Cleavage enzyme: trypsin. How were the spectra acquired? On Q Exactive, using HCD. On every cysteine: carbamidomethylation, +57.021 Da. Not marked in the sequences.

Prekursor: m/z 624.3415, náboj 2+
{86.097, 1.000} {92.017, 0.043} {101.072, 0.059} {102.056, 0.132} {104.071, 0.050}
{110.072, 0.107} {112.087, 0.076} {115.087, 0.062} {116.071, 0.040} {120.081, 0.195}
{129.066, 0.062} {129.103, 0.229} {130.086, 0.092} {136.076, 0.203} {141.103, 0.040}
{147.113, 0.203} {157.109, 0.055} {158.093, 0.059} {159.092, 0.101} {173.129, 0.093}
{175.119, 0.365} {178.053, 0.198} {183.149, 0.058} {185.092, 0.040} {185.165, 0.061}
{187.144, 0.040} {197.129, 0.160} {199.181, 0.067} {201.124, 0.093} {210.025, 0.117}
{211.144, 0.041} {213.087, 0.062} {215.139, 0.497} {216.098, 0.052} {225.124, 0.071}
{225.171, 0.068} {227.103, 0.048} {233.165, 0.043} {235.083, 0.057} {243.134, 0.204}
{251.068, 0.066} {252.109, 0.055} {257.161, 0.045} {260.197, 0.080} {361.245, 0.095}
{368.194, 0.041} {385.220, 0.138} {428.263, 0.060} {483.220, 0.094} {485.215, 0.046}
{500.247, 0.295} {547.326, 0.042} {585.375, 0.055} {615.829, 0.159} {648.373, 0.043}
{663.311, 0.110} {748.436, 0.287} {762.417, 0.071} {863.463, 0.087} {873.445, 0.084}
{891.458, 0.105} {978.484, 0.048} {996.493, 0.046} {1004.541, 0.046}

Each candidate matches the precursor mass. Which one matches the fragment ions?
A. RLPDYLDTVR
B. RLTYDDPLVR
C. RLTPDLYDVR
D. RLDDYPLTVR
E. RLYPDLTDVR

(D)
A count of matched b and y ions gives 3 for A, 2 for B, 2 for C, 9 for D and 2 for E.

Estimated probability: 99%
Ions assigned: y1 (175.119), y5 (585.375), y6 (748.436), y7 (863.463), y8 (978.484), b3 (385.220), b4 (500.247), b5 (663.311), b7 (873.445), y1-H2O (157.109), y1-NH3 (158.093), y2-NH3 (257.161), b3-NH3 (368.194), b4-NH3 (483.220), prec-NH3 2+ (615.829), int. TV-CO (173.129), int. PL-CO (183.149), int. LT-CO (187.144), int. LT-H2O (197.129), int. TV (201.124), int. PL (211.144), int. LT (215.139), immonium L/I (86.097), immonium R-NH3 (112.087), immonium Y (136.076)